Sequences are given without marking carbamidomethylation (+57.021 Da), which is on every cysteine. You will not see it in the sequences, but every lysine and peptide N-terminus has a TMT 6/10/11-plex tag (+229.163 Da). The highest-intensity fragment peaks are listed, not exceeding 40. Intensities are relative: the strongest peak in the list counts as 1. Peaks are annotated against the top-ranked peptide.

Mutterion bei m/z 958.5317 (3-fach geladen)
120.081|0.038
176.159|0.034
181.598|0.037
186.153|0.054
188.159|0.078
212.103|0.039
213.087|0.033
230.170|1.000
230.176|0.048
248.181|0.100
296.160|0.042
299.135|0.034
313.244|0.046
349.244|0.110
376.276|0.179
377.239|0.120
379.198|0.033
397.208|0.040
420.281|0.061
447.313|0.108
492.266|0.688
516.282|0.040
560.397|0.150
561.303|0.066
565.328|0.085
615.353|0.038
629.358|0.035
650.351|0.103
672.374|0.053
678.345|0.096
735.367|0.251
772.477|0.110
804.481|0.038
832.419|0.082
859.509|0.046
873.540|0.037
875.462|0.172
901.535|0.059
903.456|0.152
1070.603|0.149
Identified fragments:
120.081 → immonium F
212.103 → internal PN
213.087 → internal PD
230.170 → whole tag
296.160 → internal PPT
299.135 → internal PNS
349.244 → a1
376.276 → y1
377.239 → b1
397.208 → internal PPTT
447.313 → y2
492.266 → b2
560.397 → y3
650.351 → a3
678.345 → b3
735.367 → b4
772.477 → y5
804.481 → internal PTTFK
832.419 → b5
859.509 → y6
875.462 → a6
901.535 → internal PPTTFK
903.456 → b6
1070.603 → y8
Peptide: FDWGPAPPTTFKPNSPDLAK
Confidence in the match: near certain, 99%
Chemical formula: C127[13C]12H208N27[15N]3O35
Error: +0.0 ppm
Bonds covered: 12 of 19
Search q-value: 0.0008
Stretches of unproven order: P7-K12, P13-N14, P16-D17

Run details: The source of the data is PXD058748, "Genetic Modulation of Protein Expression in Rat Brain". The sample comes from Rattus norvegicus. The digestion used trypsin. The spectra come from Orbitrap Fusion, and fragmentation was by HCD.